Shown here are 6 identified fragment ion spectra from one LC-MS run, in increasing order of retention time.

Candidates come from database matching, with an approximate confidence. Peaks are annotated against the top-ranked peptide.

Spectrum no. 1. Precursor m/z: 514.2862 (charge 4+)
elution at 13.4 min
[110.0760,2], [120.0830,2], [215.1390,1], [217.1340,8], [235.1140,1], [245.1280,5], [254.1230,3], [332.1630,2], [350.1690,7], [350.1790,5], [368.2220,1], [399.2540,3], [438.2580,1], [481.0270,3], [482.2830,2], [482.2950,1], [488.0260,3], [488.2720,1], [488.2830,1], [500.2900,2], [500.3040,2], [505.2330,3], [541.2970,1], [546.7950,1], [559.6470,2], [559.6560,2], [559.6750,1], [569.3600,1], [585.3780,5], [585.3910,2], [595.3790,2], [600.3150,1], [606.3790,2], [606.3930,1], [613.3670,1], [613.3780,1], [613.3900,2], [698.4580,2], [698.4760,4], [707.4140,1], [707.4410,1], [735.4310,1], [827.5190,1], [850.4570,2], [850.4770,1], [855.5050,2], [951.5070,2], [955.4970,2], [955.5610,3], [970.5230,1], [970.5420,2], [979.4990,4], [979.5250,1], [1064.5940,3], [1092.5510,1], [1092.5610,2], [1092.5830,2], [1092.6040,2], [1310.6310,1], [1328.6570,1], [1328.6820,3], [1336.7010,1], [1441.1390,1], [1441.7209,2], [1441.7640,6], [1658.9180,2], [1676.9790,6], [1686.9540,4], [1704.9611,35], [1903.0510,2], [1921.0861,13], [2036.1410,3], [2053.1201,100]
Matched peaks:
350.1690: y3 +PFS
955.5610: y8
600.3150: y10++ +DE
1328.6570: y11 +E
1441.7640: y12 +L
970.5420: y16++
399.2540: b3 +NRK
500.2900: b4 +T
613.3780: b5 +I
855.5050: b7 +LE
970.5230: b8 +D
1704.9611: b14
332.1630: y3-H2O
235.1140: y4-H2O++
1310.6310: y11-H2O
254.1230: b2-NH3
482.2830: b4-H2O
595.3790: b5-H2O
1686.9540: b14-H2O
120.0830: immonium F
Putative peptide: NRKTILEDEKRLAHPFS (confidence 99%)

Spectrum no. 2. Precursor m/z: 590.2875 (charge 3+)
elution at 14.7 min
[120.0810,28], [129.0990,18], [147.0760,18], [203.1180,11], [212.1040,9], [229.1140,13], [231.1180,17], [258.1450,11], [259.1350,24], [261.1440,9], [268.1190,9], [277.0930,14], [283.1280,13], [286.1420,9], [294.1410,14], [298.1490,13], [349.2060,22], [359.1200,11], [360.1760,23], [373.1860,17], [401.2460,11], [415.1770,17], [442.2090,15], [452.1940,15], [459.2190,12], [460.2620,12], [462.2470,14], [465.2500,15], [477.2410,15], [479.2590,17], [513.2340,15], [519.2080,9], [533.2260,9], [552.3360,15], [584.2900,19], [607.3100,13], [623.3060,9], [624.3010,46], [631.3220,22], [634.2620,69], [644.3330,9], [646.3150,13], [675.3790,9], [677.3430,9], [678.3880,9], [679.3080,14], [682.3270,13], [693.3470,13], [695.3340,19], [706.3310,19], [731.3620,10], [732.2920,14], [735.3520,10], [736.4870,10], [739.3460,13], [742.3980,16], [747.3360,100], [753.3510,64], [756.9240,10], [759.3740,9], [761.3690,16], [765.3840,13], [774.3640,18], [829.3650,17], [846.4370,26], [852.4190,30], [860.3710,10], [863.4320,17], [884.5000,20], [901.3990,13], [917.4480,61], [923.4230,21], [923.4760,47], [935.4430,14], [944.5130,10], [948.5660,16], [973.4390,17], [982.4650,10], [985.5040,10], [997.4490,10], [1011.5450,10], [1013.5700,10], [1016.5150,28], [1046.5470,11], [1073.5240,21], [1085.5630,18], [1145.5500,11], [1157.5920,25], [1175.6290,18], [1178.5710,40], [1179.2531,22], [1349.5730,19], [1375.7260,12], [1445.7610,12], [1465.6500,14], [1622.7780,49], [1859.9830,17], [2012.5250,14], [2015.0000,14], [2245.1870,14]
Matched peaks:
147.0760: y1 +Q
294.1410: y2 +F
624.3010: y5 +KDS
753.3510: y6 +E
852.4190: y7 +V
359.1200: b3 +DNE
634.2620: b5 +KM[+15.9949]
747.3360: b6 +I
917.4480: b8 +VA
459.2190: b8++
1016.5150: b9 +V
1145.5500: b10 +E
1622.7780: b14
829.3650: b7-NH3
584.2900: precursor-H2O+++
120.0810: immonium F
Putative peptide: DNEKM[+15.9949]IVAVEKDSFQ (confidence 99%)

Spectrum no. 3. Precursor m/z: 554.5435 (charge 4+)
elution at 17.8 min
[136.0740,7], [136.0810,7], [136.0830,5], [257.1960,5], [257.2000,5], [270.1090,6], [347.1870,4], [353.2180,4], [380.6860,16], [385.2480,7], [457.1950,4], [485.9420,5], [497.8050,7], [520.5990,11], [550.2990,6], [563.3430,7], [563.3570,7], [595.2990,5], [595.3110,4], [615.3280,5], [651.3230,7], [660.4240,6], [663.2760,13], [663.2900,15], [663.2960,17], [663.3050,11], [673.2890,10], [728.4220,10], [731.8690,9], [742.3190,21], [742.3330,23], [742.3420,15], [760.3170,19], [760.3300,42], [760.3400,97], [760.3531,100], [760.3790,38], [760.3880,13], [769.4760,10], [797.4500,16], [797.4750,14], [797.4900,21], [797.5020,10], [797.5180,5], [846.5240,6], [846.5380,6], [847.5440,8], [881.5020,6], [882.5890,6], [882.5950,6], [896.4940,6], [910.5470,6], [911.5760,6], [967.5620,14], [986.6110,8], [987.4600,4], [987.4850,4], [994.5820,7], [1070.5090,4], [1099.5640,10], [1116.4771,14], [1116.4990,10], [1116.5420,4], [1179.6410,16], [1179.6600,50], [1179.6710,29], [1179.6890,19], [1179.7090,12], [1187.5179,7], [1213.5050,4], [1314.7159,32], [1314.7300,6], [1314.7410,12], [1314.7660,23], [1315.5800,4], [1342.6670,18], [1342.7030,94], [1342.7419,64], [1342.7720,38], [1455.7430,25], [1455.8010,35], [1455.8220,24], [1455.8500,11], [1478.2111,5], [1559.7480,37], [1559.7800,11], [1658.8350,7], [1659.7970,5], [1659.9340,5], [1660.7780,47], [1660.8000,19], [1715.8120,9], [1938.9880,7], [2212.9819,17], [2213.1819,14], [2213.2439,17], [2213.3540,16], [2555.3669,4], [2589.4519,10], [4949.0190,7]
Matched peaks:
663.2960: y5
760.3531: y6 +P
563.3570: b5
660.4240: b6 +P
797.4750: b7 +H
910.5470: b8 +I
1179.6600: b11 +GPD
1342.7419: b12 +Y
1455.8010: b13 +I
728.4220: b13++
485.9420: b13+++
742.3330: y6-H2O
1314.7300: a12
270.1090: internal GPD
457.1950: internal PTEE
136.0740: immonium Y
Putative peptide: VPRPIPHIGPDYIPTEEER (confidence 90%)

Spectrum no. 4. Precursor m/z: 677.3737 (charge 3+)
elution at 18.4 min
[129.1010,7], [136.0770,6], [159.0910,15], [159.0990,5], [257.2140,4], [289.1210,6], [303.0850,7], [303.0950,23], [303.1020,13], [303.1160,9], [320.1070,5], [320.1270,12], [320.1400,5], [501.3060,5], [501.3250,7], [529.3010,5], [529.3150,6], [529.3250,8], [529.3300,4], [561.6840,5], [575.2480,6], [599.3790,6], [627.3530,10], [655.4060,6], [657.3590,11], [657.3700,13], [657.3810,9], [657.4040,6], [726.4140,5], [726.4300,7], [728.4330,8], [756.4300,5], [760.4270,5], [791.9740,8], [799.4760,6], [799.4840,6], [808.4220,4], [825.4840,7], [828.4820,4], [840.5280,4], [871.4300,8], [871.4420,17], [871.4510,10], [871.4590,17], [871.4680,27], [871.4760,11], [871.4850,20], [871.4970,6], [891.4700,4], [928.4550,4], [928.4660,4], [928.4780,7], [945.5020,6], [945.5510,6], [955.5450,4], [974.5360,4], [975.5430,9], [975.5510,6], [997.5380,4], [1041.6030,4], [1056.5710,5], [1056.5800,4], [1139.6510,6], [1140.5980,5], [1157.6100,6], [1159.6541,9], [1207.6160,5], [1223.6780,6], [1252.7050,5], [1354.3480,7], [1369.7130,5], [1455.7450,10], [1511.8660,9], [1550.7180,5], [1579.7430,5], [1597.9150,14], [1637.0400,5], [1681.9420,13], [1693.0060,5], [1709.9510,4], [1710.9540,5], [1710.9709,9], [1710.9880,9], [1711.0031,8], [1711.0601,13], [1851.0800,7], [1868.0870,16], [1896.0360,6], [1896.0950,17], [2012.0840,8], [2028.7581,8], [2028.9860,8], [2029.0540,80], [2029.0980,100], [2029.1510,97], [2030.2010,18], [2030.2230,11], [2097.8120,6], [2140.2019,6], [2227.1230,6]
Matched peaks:
320.1270: y2 +WD
974.5360: y8
1159.6541: y10 +GK
529.3150: b5
657.3700: b6 +Q
756.4300: b7 +V
871.4590: b8 +D
928.4780: b9 +G
1056.5800: b10 +K
1157.6100: b11 +T
1597.9150: b15
1710.9880: b16 +I
1140.5980: b11-NH3
1252.7050: b12-H2O
627.3530: b12-NH3++
726.4140: b14-H2O++
1693.0060: b16-H2O
159.0910: immonium W
Putative peptide: ATRSIQVDGKTIKAQIWD (confidence 90%)

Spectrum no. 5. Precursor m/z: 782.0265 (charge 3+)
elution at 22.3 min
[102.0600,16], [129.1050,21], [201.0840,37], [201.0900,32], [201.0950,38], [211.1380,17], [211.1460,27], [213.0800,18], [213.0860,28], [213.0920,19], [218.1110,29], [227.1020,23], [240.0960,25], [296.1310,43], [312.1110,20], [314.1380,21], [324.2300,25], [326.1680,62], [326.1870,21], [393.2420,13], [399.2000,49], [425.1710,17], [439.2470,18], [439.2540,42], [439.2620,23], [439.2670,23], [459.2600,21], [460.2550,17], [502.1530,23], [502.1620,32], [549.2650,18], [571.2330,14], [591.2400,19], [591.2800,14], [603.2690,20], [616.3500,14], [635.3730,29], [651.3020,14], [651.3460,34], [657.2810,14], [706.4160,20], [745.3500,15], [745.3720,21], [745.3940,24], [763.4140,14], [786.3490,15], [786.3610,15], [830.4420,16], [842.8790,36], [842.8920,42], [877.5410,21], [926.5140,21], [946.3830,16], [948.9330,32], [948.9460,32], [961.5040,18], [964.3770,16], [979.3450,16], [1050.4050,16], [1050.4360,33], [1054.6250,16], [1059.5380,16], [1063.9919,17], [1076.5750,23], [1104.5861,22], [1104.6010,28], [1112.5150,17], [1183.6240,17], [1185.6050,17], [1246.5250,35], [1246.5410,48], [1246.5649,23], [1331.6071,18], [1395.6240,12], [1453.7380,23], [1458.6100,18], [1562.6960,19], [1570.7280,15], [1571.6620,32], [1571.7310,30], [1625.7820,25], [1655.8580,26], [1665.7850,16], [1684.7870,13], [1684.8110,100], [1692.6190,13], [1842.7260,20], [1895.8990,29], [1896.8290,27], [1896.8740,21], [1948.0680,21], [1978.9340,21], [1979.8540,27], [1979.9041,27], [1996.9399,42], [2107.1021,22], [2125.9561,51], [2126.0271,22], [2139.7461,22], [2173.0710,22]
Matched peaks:
218.1110: y2 +QA
211.1460: b2 +IP
324.2300: b3 +L
439.2540: b4 +D
635.3730: b6 +PV
706.4160: b7 +A
926.5140: b9 +GY
1183.6240: b11 +KE
1684.7870: b16
842.8920: b16++
1896.8740: b18 +PD
948.9330: b18++
1063.9919: b20++ +TE
201.0840: y2-NH3
1979.9041: b19-H2O
Putative peptide: IPLDPVAGYKEPACDDPDTEQA (confidence 90%)

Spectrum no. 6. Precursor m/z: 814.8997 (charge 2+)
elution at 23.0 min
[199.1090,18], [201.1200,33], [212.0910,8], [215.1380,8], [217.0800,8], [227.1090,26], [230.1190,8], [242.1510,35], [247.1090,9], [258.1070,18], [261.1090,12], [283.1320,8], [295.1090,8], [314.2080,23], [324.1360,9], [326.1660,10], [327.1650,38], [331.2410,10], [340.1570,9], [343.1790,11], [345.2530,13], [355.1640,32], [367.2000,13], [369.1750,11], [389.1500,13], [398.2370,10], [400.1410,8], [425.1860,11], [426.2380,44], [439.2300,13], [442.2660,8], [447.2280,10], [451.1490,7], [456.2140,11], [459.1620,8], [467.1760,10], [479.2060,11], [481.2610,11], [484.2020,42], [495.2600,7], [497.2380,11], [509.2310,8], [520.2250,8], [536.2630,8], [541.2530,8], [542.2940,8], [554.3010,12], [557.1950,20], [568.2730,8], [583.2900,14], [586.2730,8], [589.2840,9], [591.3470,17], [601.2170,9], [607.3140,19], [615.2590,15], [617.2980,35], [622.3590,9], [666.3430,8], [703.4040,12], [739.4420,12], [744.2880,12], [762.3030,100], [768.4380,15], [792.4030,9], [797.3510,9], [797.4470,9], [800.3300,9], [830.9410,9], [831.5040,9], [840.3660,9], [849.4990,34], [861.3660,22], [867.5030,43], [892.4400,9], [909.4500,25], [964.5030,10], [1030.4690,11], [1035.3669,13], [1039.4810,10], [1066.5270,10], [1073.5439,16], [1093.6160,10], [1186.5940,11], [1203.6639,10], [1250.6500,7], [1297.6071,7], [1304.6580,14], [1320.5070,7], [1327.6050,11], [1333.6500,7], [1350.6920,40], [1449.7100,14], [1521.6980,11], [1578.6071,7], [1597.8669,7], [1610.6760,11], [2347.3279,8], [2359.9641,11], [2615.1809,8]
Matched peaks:
762.3030: y6
861.3660: y7 +V
201.1200: b2 +SI
314.2080: b3 +L
442.2660: b4 +Q
768.4380: b7 +PTQ
867.5030: b8 +V
1350.6920: b12
744.2880: y6-H2O
622.3590: b6-H2O
849.4990: b8-H2O
1333.6500: b12-NH3
327.1650: internal QPT
355.1640: internal PEQ
389.1500: internal QEM
426.2380: internal PTQV
484.2020: internal PEQE
Putative peptide: SILQPTQVPEQEME (confidence 90%)

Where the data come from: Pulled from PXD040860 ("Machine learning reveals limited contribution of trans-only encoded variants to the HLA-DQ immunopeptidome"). The sample was taken from Homo sapiens. Sample details: run type: fraction series; strain: IHW09023; material: HLA-homozygous B lymphoblastoid cells; medium: RPMI with 15% fetal bovine serum and sodium pyruvate; extract: HLA-DQ-bound peptides (SPVL3 antibody affinity eluate); fraction: RP-HPLC fraction 21. The analysis was done without digesting the sample with a protease. The instrument used was TripleTOF 5600.